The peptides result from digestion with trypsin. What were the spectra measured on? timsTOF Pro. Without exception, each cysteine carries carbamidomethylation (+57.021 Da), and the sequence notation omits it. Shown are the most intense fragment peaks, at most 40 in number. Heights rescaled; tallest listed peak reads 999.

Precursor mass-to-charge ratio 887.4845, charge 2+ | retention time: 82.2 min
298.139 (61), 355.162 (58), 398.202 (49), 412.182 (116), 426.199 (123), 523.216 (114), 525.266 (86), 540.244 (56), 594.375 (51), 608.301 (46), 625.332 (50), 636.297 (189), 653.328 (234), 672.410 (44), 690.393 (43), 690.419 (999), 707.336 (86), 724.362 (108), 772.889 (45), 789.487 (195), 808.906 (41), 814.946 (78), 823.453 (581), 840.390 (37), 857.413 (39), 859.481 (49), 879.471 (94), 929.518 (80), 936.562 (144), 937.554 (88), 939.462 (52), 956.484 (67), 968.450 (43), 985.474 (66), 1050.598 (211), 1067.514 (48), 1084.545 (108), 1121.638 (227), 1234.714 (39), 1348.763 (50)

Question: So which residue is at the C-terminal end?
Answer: That is lysine (K).

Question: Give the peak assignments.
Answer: 690.419 -> y6 | 823.453 -> y15 2+ | 653.328 -> b7 | 1121.638 -> y10 | 1050.598 -> y9 | 789.487 -> y7 | 636.297 -> b7-NH3 | 936.562 -> y8 | 426.199 -> b5 | 412.182 -> PEAN internal | 523.216 -> b6-NH3 | 1084.545 -> b11 | 724.362 -> b8 | 525.266 -> PEANL internal | 707.336 -> b8-NH3 | 814.946 -> y15-NH3 2+ | 985.474 -> b10 | 298.139 -> APE internal | 355.162 -> b4 | 540.244 -> b6 | 625.332 -> a7 | 1348.763 -> y12 | 398.202 -> a5 | 1067.514 -> b11-NH3 | 968.450 -> b10-NH3 | 1234.714 -> y11

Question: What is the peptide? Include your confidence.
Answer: GAPEANLANFVPGYLIK (confidence 0.99)

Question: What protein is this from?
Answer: Uncharacterized protein (VCS650_LOCUS3506, A0A813S2J4, Adineta steineri), residues 2087 to 2103 (not unique: other genes encoding it, 9).

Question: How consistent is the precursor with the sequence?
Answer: theoretical_mz=887.4803; error=+4.7 ppm.